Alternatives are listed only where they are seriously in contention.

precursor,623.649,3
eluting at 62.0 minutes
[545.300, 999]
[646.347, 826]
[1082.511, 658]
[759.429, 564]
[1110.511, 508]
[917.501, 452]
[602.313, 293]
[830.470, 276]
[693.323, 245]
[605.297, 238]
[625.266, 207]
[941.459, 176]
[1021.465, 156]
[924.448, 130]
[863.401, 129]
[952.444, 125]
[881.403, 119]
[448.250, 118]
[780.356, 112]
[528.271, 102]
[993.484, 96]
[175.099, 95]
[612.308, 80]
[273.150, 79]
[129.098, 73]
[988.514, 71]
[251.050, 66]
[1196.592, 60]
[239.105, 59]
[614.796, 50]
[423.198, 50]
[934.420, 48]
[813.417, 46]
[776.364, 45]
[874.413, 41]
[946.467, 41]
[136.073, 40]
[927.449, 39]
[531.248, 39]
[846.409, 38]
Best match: SGGSR(+14.02)SFSTASAITPSVSR, favoured, 80%
Observed mass: 1867.925 Da
Peaks accounted for: 273.15 y(5)(2+); 448.25 y(4); 528.27 y(5)-NH3; 545.30 y(5); 612.31 b(13)(2+); 646.35 y(6); 693.32 b(7); 759.43 y(7); 780.36 b(8); 830.47 y(8); 863.40 b(9)-H2O; 881.40 b(9); 917.50 y(9); 924.45 a(10); 934.42 b(10)-H2O; 952.44 b(10); 1021.47 b(11)-H2O; 1082.51 a(12); 1110.51 b(12)

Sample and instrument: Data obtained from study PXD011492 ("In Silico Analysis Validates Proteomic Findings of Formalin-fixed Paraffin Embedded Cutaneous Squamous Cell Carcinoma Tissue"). Species sampled: Homo sapiens. Digested with trypsin. Analysis was carried out on LTQ Orbitrap.